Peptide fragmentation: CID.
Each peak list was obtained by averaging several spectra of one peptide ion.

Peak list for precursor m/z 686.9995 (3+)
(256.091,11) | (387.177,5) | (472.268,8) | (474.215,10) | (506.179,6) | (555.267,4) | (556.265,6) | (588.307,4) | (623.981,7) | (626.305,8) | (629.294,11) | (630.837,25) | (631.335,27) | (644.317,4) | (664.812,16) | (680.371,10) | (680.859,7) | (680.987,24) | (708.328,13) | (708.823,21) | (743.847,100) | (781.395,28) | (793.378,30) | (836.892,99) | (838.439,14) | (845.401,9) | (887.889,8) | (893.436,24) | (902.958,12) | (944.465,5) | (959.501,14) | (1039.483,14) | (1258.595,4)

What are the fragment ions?
588.307 -> y(5), 845.401 -> y(7), 1039.483 -> y(9), 629.294 -> y(11)++, 664.812 -> y(12)++, 708.328 -> y(13)++, 743.847 -> y(14)++, 793.378 -> y(15)++, 836.892 -> y(16)++, 893.436 -> y(17)++, 474.215 -> b(5), 644.317 -> b(7), 256.091 -> b(3)-H2O, 555.267 -> b(6)-H2O, 626.305 -> b(7)-H2O, 680.987 -> parent-H2O+++, 708.823 -> y(13)++ iso1

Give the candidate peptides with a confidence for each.
DGTISVASAFAGHQEAVQDR
Reliability: confident, 99%
Also possible: none in contention